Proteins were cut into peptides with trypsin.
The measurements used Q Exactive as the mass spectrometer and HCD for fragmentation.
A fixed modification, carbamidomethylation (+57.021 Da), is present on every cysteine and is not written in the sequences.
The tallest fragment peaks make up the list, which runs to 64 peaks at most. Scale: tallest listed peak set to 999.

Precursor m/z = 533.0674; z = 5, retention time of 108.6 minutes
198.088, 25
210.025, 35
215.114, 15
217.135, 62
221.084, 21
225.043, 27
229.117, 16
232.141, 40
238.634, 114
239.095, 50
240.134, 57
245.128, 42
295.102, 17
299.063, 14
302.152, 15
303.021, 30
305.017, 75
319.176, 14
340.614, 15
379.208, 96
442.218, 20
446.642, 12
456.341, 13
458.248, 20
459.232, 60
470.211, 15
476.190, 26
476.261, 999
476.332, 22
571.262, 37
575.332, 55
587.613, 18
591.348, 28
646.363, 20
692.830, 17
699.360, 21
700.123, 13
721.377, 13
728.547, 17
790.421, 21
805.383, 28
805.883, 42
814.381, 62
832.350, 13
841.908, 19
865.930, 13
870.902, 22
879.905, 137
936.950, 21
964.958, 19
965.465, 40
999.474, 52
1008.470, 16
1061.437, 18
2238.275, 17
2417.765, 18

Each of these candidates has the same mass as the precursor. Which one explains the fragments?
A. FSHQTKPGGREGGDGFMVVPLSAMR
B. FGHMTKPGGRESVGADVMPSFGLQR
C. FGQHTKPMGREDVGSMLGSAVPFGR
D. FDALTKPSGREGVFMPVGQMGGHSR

C, FGQHTKPMGREDVGSMLGSAVPFGR.

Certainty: 0.99
What each peak is:
ion	m/z
y4	476.261
b16^2	879.905
y4^2	238.634
y3	379.208
int. PF-CO	217.135
b15^2	814.381
y4-NH3	459.232
y5	575.332
b19-H2O^2	999.474
int. PF	245.128
b15-H2O^2+i	805.883
b18^2+i	965.465
y2	232.141
b5	571.262
b15-H2O^2	805.383
b16-H2O^2	870.902
b6	699.360
y8	790.421
y4-H2O	458.248
a4	442.218
y6	646.363
b18^2	964.958
b12^2	692.830
b19^2	1008.470
y2-NH3	215.114
b4	470.211
int. MLG	302.152